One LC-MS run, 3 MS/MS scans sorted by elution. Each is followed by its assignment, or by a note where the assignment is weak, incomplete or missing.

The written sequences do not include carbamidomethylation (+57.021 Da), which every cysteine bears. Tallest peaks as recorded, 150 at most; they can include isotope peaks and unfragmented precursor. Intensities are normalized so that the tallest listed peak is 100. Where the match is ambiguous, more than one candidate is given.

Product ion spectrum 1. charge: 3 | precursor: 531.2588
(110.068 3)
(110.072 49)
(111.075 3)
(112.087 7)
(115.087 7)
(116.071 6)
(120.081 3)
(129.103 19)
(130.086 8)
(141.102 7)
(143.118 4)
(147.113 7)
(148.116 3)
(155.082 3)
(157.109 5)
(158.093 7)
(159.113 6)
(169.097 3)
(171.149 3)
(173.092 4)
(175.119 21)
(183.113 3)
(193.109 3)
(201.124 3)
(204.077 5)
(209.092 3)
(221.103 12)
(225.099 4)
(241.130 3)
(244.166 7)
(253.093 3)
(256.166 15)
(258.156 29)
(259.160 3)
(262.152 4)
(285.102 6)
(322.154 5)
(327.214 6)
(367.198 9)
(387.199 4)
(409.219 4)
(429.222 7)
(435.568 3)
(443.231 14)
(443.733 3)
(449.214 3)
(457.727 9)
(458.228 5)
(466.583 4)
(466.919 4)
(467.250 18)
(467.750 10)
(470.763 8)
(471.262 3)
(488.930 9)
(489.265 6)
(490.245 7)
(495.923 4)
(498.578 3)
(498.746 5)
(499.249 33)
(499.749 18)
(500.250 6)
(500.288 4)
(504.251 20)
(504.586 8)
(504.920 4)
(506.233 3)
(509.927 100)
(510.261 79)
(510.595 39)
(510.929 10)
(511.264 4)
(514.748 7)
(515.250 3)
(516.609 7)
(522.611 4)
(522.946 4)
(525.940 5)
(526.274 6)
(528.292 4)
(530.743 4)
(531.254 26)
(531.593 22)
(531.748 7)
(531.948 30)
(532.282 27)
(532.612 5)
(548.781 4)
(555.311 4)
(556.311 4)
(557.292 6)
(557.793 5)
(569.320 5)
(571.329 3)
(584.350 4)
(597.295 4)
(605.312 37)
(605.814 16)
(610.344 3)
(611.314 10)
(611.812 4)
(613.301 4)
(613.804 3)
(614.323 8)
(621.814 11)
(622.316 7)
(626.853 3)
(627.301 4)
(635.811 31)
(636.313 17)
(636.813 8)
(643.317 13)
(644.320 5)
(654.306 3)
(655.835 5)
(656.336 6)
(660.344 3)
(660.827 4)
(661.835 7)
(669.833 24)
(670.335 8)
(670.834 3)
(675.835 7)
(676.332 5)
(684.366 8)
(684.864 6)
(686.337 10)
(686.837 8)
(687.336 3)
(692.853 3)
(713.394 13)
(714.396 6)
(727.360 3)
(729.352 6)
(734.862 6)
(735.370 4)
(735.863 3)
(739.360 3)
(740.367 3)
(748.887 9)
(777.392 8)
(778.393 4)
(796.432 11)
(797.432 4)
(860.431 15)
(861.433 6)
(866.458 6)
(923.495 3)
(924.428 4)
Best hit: RGTNVDRDNLEM(ox)R (90%)
Mods: oxidation on M12
Protein match: Caspase-6 (CASP6, A0A671WS44)
Protein's organism: Sparus aurata
Annotated peaks: {"509.93": "precursor-64^3", "510.26": "precursor-64^3 iso1", "510.60": "precursor-64^3 iso2", "635.81": "b11^2", "258.16": "y2-64", "175.12": "y1", "636.31": "b11^2 iso1", "643.32": "b6", "510.93": "precursor-64^3 iso3", "457.73": "b8^2", "614.32": "y5-64", "636.81": "b11^2 iso2", "112.09": "imm R-17", "429.22": "b4", "158.09": "b3^2", "514.75": "b9^2", "729.35": "y6-64", "157.11": "y1-18", "322.15": "y2", "644.32": "b6 iso1", "458.23": "b8^2 iso1", "528.29": "b5", "500.29": "y4-64", "387.20": "y3-64", "627.30": "b11-17^2", "449.21": "b8-17^2", "506.23": "b9-17^2", "259.16": "y2-64 iso1", "515.25": "b9^2 iso1"}

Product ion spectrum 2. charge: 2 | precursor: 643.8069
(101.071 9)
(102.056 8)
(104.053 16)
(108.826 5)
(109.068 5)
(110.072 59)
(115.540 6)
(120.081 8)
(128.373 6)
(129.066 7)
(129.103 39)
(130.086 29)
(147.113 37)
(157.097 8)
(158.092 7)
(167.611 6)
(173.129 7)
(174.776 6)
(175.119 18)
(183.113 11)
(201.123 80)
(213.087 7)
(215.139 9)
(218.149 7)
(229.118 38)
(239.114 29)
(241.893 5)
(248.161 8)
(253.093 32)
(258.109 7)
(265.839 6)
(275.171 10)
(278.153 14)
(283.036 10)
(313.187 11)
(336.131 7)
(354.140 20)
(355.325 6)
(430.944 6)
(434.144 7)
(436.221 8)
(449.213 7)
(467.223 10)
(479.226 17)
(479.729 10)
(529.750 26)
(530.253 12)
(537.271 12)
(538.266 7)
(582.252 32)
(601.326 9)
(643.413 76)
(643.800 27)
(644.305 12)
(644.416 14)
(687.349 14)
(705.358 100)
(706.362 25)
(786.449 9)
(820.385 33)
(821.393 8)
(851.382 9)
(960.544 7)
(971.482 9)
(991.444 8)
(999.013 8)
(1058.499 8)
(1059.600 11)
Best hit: DITHDPATGTMK (99%)
Mods: none
Protein match: Cellular retinoic acid-binding protein 1 (rbp5, A0A671WK85)
Protein's organism: Sparus aurata
Annotated peaks: {"705.36": "y7", "201.12": "a2", "110.07": "imm H", "129.10": "y1-18", "229.12": "b2", "147.11": "y1", "820.39": "y8", "253.09": "int HD", "582.25": "b5", "130.09": "y1-17", "239.11": "int TH", "643.80": "precursor^2", "529.75": "y10^2", "706.36": "y7 iso1", "354.14": "int THD", "479.23": "y9^2", "104.05": "imm M", "687.35": "y7-18", "278.15": "y2", "530.25": "y10^2 iso1", "537.27": "y5", "644.31": "precursor^2 iso1", "479.73": "y9^2 iso1", "467.22": "b4", "215.14": "int IT", "851.38": "b8", "436.22": "y4", "991.44": "b10-18", "821.39": "y8 iso1", "1058.50": "y10", "449.21": "b4-18", "213.09": "int DP", "336.13": "int THD-18"}

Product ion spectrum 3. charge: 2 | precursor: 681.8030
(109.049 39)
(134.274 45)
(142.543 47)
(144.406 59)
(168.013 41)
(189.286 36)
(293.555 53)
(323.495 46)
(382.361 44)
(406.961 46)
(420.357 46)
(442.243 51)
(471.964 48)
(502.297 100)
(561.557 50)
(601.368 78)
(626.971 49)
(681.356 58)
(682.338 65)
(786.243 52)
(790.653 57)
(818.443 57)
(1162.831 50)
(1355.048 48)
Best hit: EEGDDSEVDIVR (60%); none of these (40%)
Annotated peaks: {"502.30": "y4", "601.37": "y5"}

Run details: Sample origin: Sparus aurata. Liver proteins extracted in urea/thiourea/CHAPS, cleaned up, SP3 digestion with Trypsin/LysC; 500 ng peptides on nanoLC (50 cm C18 EASY-Spray) coupled to Q Exactive, positive-mode DDA top-10 HCD, label-free. Protease for the digest: trypsin. The experiment used Q Exactive as its mass spectrometer.